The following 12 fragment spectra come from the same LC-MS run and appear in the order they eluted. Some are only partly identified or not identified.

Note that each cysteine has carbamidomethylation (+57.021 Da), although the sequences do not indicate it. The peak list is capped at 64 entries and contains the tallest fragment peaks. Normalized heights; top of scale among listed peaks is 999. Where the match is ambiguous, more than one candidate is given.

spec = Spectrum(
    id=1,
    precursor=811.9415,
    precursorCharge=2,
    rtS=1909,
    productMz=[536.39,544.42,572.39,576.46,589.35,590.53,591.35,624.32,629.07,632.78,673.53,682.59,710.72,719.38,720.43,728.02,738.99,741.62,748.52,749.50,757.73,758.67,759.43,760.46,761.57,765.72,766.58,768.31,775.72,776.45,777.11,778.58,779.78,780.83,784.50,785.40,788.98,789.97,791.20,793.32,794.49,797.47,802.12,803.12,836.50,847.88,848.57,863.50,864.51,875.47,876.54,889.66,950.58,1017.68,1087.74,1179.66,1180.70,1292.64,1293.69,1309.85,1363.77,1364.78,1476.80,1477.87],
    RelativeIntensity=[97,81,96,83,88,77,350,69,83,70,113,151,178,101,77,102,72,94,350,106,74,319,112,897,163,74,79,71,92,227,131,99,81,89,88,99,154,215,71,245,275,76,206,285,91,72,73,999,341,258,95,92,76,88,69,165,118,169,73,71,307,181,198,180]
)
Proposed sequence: YSERVLN[Deamidated]STGALALK
Estimated probability: 0.99
Error: +0.6 ppm; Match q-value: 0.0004; Source protein: Dihydrolipoyl dehydrogenase (pdhD, P21880)
Identified fragments: y6 (572.39) | y7 (673.53) | y8 (760.46) | y9 (875.47) | y11 (1087.74) | y11 2+ (544.42) | b4 (536.39) | b6 (748.52) | b7 (863.50) | b8 (950.58) | b11 (1179.66) | b12 (1292.64) | b13 (1363.77) | b13 2+ (682.59) | b14 (1476.80) | b14 2+ (738.99) | p-H2O 2+ (803.12) | b6 isotope (749.50) | y8 isotope (761.57) | b7 isotope (864.51) | y9 isotope (876.54) | b11 isotope (1180.70) | b12 isotope (1293.69) | b13 isotope (1364.78) | b14 isotope (1477.87)

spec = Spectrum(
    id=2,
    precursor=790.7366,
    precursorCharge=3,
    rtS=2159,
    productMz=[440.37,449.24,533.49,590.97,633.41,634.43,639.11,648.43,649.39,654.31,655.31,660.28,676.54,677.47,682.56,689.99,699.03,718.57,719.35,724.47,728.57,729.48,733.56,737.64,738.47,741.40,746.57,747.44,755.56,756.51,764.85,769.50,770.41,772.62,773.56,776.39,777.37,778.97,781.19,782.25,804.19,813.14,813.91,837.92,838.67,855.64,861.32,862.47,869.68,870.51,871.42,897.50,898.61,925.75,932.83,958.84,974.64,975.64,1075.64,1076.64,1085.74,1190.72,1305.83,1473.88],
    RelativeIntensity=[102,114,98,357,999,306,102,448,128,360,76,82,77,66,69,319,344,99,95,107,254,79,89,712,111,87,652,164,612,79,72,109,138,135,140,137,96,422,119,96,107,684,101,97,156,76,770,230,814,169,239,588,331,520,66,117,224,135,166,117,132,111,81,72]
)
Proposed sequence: TVSRHTSQPADDTLDIPTFLR
Estimated probability: 0.99
Error: -4.0 ppm; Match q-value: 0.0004; Source protein: Cell division protein FtsZ (ftsZ, P17865)
Identified fragments: y5 (633.41) | y6 (746.57) | y8 (974.64) | y9 (1075.64) | y10 (1190.72) | y11 (1305.83) | y13 (1473.88) | y13 2+ (737.64) | y19 2+ (1085.74) | b6 (682.56) | b7 (769.50) | b8 (897.50) | b8 2+ (449.24) | b10 2+ (533.49) | b11 2+ (590.97) | b12 2+ (648.43) | b13 2+ (699.03) | b14 2+ (755.56) | b15 2+ (813.14) | b16 2+ (869.68) | b13-H2O 2+ (689.99) | a7 (741.40) | y13-H2O 2+ or y6-H2O (728.57) | y5 isotope (634.43) | y6 isotope (747.44) | b8 isotope (898.61) | y8 isotope (975.64) | y9 isotope (1076.64)

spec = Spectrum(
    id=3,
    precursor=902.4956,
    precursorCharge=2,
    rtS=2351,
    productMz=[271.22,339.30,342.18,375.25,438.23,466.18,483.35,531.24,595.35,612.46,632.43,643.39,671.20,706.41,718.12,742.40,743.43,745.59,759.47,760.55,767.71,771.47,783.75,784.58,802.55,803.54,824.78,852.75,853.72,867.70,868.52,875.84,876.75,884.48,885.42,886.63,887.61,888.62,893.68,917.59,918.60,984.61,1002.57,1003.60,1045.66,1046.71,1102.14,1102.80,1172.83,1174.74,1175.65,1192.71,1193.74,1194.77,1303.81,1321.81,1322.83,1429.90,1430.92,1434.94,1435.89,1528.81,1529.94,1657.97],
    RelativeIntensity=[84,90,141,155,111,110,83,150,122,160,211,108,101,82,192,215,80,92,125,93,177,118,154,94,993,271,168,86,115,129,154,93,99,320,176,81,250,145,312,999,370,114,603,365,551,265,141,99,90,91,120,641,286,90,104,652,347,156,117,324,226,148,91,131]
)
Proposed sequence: VGNVIEFKN[Deamidated]GLTGVVEK
Estimated probability: 0.99
Error: -0.6 ppm; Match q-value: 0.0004; Source protein: Uncharacterized protein YkvS (ykvS, O31684)
Identified fragments: y3 (375.25) | y6 (632.43) | y7 (745.59) | y8 (802.55) | y9 (917.59) | y10 (1045.66) | y11 (1192.71) | y12 (1321.81) | y13 (1434.94) | y13 2+ (718.12) | y14 2+ (767.71) | y15 2+ (824.78) | b3 (271.22) | b5 (483.35) | b6 (612.46) | b7 (759.47) | b8 (887.61) | b9 (1002.57) | b11 (1172.83) | b14 (1429.90) | b15 (1528.81) | b16 (1657.97) | y11-H2O (1174.74) | y12-H2O (1303.81) | b6-NH3 (595.35) | b7-NH3 (742.40) | b9-H2O (984.61) | p-H2O 2+ (893.68) | b7-NH3 isotope (743.43) | y8 isotope (803.54) | b8 isotope (888.62) | y9 isotope (918.60) | b9 isotope (1003.60) | y10 isotope (1046.71) | y11 isotope (1193.74) | y12 isotope (1322.83) | b14 isotope (1430.92) | y13 isotope (1435.89) | b15 isotope (1529.94)

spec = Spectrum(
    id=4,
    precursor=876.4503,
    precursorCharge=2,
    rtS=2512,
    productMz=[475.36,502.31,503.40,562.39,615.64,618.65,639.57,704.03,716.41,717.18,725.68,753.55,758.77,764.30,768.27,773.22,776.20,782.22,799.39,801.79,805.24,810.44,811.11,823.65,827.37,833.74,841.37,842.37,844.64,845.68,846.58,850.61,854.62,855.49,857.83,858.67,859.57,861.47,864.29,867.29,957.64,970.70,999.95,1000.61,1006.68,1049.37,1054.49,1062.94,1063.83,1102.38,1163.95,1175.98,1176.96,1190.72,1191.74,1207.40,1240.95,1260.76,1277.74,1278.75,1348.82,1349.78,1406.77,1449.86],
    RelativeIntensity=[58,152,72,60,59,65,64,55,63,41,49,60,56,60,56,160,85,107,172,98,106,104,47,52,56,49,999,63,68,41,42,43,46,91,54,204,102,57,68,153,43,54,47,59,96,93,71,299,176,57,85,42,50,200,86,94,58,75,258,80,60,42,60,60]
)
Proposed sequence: FVVEPLERGYGTTLGN
Estimated probability: 0.99
Error: -1.7 ppm; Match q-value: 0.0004; Source protein: DNA-directed RNA polymerase subunit alpha (rpoA, P20429)
Identified fragments: y6 (562.39) | y12 (1277.74) | y12 2+ (639.57) | y13 (1406.77) | y13 2+ (704.03) | y14 2+ (753.55) | b4 (475.36) | b8 (970.70) | b10 (1190.72) | b12 (1348.82) | b13 (1449.86) | b15 2+ (810.44) | y12-NH3 (1260.76) | y8 or b14 2+ (782.22) | p-H2O 2+ (867.29) | b10 isotope (1191.74) | y12 isotope (1278.75) | b12 isotope (1349.78)

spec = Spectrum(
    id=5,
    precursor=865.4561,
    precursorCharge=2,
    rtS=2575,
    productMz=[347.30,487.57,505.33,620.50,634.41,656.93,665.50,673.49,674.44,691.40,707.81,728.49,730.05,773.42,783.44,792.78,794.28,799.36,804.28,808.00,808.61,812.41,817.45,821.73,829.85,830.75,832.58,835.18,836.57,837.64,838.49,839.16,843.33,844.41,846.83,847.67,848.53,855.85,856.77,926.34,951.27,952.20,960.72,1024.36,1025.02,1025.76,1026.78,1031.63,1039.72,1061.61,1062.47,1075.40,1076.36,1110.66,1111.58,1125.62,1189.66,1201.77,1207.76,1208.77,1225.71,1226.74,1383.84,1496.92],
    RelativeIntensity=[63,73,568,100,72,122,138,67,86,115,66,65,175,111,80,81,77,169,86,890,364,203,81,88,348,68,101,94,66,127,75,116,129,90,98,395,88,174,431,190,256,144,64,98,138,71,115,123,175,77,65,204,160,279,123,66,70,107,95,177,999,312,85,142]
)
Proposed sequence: N[Deamidated]GVEQGLARIADGTLSK
Estimated probability: 0.98
Error: -1.7 ppm; Source protein: Isochorismate synthase DhbC (dhbC, P45744)
Identified fragments: y3 (347.30) | y5 (505.33) | y6 (620.50) | y7 (691.40) | y8 (804.28) | y9 (960.72) | y10 (1031.63) | y12 (1201.77) | y13 2+ (665.50) | y14 2+ (730.05) | y16 2+ (808.00) | b9 (926.34) | b10 (1039.72) | b11 (1110.66) | b12 (1225.71) | b14 (1383.84) | b15 (1496.92) | y7-H2O (673.49) | y7-NH3 (674.44) | b12-H2O (1207.76) | b12-NH3 (1208.77) | p-H2O 2+ (856.77) | b11 isotope (1111.58) | b12 isotope (1226.74)

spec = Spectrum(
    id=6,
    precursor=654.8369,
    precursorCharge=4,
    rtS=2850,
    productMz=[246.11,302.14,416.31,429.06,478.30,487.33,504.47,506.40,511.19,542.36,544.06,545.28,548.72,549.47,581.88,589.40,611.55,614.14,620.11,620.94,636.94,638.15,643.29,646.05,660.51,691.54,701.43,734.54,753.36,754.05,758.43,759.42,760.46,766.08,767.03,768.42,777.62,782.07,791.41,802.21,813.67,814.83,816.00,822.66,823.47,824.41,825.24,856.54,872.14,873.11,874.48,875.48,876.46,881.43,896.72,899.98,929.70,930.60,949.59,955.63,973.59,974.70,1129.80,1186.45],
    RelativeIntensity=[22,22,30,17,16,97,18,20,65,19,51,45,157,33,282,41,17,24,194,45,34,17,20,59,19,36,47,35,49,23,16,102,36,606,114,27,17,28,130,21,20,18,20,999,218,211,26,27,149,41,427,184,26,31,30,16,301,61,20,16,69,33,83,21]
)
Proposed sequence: LR[Deamidated]PFLLRDGGDCELVDVDEGIVK
Estimated probability: 0.20
Alternatives: LRPFLLR[Deamidated]DGGDCELVDVDEGIVK, probability 0.15; anything else, probability 0.65
Positional isomers that this scan does not fully resolve.
Identified fragments under the best match: y2 (246.11) | y4 (416.31) | y7 (759.42) | y8 (874.48) | y9 (973.59) | y10 2+ (544.06) | b13 2+ (766.08) | b14 2+ (822.66) | b14 3+ (548.72) | b15 2+ (872.14) | b15 3+ (581.88) | b16 2+ (929.70) | b20 2+ (1129.80) | b21 3+ (791.41) | y6-NH3 (643.29) | y8-H2O (856.54) | y9 2+ or a4 (487.33) | b16 3+ or y17-H2O 3+ (620.11) | y7 isotope (760.46) | y8 isotope (875.48) | y9 isotope (974.70)

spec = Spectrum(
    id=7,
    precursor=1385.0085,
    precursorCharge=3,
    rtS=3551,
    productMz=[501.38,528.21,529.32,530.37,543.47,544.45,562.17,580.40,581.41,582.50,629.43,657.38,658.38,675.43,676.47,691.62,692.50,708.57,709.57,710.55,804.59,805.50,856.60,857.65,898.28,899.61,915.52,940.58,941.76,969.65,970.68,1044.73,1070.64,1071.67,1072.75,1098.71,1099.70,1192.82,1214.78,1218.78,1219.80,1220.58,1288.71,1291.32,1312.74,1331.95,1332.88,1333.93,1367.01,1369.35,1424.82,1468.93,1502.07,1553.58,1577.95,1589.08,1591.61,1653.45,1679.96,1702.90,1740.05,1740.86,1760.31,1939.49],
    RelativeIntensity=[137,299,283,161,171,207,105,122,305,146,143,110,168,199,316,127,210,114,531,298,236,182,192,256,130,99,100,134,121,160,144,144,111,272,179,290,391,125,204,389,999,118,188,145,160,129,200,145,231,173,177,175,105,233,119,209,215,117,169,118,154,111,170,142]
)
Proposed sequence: STLFNAITQAGAESAN[Deamidated]YPFCTIDPN[Deamidated]VGIVEVPDDRLQK
Estimated probability: 0.35
Alternatives: STLFNAITQ[Deamidated]AGAESANYPFCTIDPN[Deamidated]VGIVEVPDDRLQK, probability 0.20; STLFNAITQAGAESAN[Deamidated]YPFCTIDPNVGIVEVPDDRLQ[Deamidated]K, probability 0.15; STLFNAITQ[Deamidated]AGAESANYPFCTIDPNVGIVEVPDDRLQ[Deamidated]K, probability 0.10; anything else, probability 0.20
Positional isomers that this scan does not fully resolve.
Identified fragments under the best match: y4 (544.45) | y9 (1099.70) | y15 (1679.96) | y22 2+ (1288.71) | y28 2+ (1553.58) | y29 2+ (1589.08) | y30 2+ (1653.45) | y32 2+ (1760.31)

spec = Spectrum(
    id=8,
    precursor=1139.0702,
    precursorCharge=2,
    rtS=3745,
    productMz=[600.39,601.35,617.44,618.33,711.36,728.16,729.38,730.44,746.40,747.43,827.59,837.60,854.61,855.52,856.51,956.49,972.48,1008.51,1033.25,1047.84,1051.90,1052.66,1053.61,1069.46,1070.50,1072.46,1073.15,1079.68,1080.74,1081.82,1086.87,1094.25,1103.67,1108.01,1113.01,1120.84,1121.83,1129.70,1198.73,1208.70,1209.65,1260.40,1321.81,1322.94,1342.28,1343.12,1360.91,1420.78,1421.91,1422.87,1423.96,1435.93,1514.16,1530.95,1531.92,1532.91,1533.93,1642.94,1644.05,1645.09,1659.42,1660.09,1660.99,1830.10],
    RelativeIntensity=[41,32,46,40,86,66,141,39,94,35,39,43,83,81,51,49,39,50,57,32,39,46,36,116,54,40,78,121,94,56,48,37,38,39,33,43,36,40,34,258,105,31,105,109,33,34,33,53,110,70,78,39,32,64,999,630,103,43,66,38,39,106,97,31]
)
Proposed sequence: MSNDGLQPLIESDFIEIVQ[Deamidated]K
Estimated probability: 0.85
Alternatives: anything else, probability 0.15
Error: +0.5 ppm; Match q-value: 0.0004; Source protein: D-3-phosphoglycerate dehydrogenase (serA, P35136)
Identified fragments: y5 (617.44) | y9 (1079.68) | y10 (1208.70) | y11 (1321.81) | y13 (1531.92) | y14 (1660.09) | y16 (1830.10) | b6 (618.33) | b7 (746.40) | b9 (956.49) | b10 (1069.46) | b11 (1198.73) | b7-NH3 (729.38) | b10-NH3 (1052.66) | b7 isotope (747.43) | b10-NH3 isotope (1053.61) | b10 isotope (1070.50) | y9 isotope (1080.74) | y10 isotope (1209.65) | y11 isotope (1322.94) | y13 isotope (1532.91) | y14 isotope (1660.99)

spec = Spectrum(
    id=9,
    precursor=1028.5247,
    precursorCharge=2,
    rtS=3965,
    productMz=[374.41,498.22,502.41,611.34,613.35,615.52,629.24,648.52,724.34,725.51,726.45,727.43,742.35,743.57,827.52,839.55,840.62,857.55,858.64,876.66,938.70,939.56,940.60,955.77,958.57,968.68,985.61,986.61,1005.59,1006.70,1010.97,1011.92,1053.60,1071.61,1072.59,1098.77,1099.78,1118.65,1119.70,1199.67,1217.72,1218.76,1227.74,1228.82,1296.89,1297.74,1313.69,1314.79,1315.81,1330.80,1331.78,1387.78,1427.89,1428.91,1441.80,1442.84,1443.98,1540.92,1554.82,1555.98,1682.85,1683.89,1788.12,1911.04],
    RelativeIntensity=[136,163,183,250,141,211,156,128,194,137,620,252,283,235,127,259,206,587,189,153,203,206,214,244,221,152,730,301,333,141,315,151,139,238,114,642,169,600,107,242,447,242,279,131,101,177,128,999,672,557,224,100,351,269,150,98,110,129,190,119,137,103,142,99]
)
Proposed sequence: EGAEQ[Deamidated]IISEIQNQLQNLK
Estimated probability: 0.90
Error: -6.6 ppm; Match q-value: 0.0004; Source protein: Transition state regulatory protein AbrB (abrB, P08874)
Identified fragments: y3 (374.41) | y4 (502.41) | y5 (615.52) | y6 (743.57) | y7 (857.55) | y8 (985.61) | y9 (1098.77) | y10 (1227.74) | y11 (1314.79) | y12 (1427.89) | y13 (1540.92) | b6 (629.24) | b7 (742.35) | b9 (958.57) | b10 (1071.61) | b11 (1199.67) | b12 (1313.69) | b13 (1441.80) | b14 (1554.82) | b15 (1682.85) | y6-NH3 (726.45) | y7-H2O (839.55) | y8-NH3 (968.68) | y11-NH3 (1297.74) | b5-H2O (498.22) | b6-H2O (611.34) | b7-H2O (724.34) | b9-H2O (940.60) | b10-H2O (1053.60) | y6-NH3 isotope (727.43) | y7 isotope (858.64) | y8 isotope (986.61) | b10 isotope (1072.59) | y9 isotope (1099.78) | y10 isotope (1228.82) | y11 isotope (1315.81) | y12 isotope (1428.91) | b13 isotope (1442.84) | b14 isotope (1555.98) | b15 isotope (1683.89)

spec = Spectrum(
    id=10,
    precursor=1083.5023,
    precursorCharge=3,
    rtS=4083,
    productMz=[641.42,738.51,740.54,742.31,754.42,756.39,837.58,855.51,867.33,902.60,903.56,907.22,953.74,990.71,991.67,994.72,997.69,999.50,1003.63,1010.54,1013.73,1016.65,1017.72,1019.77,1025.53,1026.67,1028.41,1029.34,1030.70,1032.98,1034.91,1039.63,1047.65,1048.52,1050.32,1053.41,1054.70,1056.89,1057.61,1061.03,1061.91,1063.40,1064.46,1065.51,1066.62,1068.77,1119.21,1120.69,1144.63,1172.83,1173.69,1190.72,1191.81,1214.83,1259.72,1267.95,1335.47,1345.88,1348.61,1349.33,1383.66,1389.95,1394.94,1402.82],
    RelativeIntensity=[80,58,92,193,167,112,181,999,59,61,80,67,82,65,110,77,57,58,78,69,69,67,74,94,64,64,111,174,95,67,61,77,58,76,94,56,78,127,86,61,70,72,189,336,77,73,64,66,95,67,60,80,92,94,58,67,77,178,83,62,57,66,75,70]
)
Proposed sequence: MSDLLQDVNQQLDQTANTLESTDQDIANQ
Estimated probability: 0.60
Alternatives: anything else, probability 0.40
Identified fragments: y9 (991.67) | b8 (902.60) | b9 (1016.65) | b10 (1144.63) | b19 2+ (1065.51) | b22-H2O 2+ or y22-H2O 2+ (1214.83)

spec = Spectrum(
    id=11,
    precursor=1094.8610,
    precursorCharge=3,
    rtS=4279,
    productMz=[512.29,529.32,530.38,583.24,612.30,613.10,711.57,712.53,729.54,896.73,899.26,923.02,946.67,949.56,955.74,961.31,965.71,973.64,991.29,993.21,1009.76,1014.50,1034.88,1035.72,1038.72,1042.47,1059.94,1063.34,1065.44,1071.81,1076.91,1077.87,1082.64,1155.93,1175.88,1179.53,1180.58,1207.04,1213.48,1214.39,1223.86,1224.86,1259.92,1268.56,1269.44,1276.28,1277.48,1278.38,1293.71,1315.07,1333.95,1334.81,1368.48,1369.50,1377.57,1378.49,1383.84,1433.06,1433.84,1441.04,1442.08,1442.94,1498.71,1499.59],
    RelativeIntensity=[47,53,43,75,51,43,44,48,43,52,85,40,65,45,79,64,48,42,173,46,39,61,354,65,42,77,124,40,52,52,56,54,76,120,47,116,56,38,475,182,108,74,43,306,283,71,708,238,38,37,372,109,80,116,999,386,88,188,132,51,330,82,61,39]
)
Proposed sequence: ATDLQSIQDEISALTDEIDGISN[Deamidated]RTEFN[Deamidated]GK
Estimated probability: 0.35
Alternatives: ATDLQSIQDEISALTDEIDGISNRTEFN[Deamidated]GK picked at isotope +1, probability 0.20; anything else, probability 0.45
Either deamidation, or the instrument picked a heavier isotope.
Identified fragments under the best match: y16 2+ (899.26) | y18 2+ (991.29) | y19 2+ (1034.88) | y21 2+ (1155.93) | y22 2+ (1213.48) | y23 2+ (1277.48) | y24 2+ (1333.95) | y25 2+ (1377.57) | y26 2+ (1442.08) | b5 (529.32) | b7 (729.54) | y23-H2O 2+ (1268.56) | b5-NH3 (512.29) | y26-H2O 2+ or y26-NH3 2+ (1433.06)

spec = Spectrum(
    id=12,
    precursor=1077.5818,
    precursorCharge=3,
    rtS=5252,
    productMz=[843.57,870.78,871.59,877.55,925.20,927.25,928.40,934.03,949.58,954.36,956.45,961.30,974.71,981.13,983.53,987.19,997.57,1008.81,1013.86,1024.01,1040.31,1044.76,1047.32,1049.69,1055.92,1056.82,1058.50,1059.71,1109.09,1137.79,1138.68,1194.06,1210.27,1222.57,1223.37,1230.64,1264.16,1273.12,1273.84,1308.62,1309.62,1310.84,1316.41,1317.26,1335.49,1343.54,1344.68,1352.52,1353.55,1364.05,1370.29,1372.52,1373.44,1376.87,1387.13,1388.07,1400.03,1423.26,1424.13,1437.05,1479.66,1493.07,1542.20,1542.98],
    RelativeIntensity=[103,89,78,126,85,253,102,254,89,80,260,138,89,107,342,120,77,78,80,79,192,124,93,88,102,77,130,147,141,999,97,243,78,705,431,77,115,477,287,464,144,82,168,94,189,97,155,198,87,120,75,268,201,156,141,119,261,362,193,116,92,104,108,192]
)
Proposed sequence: TAVITGAATGIGQATAEVFAN[Deamidated]EGARVIIGDINK picked at isotope +1
Estimated probability: 0.40
Alternatives: TAVITGAATGIGQ[Deamidated]ATAEVFANEGARVIIGDINK picked at isotope +1, probability 0.25; TAVITGAATGIGQATAEVFANEGARVIIGDIN[Deamidated]K picked at isotope +1, probability 0.20; anything else, probability 0.15
Source protein: Uncharacterized oxidoreductase YxbG (yxbG, P46331)
Identified fragments under the best match: y21 2+ (1109.09) | y22 2+ (1137.79) | y23 2+ (1194.06) | y24 2+ (1222.57) | y25 2+ (1273.12) | y26 2+ (1308.62) | y29 2+ (1423.26) | b10 (843.57) | b11 (956.45)

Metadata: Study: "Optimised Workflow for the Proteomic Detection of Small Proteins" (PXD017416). organism=Bacillus subtilis subsp. subtilis str. 168. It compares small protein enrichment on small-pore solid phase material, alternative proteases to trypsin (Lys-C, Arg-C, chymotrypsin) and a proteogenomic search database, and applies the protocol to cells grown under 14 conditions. Conditions of this sample: strain: 168 trp+; material: cells (intracellular proteins); extract: Lys-C digest; method: LTQ Orbitrap Elite, CID. Digestion: trypsin. The spectra were recorded with CID fragmentation. Low-resolution MS/MS; allow 0.5 m/z on fragment masses.